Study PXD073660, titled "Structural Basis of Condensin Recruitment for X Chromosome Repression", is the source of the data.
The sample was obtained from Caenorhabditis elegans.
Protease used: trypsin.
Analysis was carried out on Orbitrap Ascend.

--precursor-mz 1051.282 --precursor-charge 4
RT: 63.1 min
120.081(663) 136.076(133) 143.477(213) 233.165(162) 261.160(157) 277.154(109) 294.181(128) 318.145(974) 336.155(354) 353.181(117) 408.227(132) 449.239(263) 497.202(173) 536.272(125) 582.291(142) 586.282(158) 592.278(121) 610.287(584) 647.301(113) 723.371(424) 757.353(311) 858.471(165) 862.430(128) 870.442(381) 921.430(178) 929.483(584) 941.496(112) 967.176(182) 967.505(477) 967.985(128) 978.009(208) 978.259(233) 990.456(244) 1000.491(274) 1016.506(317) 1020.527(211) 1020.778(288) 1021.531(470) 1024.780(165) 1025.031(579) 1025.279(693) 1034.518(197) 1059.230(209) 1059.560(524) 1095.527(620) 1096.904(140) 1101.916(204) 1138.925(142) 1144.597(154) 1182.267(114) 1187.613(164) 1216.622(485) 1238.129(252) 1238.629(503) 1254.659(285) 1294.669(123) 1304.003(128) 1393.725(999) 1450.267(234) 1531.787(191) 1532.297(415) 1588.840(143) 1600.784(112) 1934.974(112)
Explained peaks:
294.181: y2
1000.491: y9
336.155: b3
449.239: b4
536.272: b5
921.430: b8
1034.518: b9
277.154: y2-NH3
1600.784: y15-CH4SO
318.145: b3-H2O
647.301: b6-H2O
1016.506: b9-H2O
120.081: immonium F
136.076: immonium Y
Best match: STFLSEQQLYLPTLGIENK(ac)PHVAFEM(ox)GLLGNSGMFFK
Estimated confidence: 0.25
Neutral mass: 4201.099 Da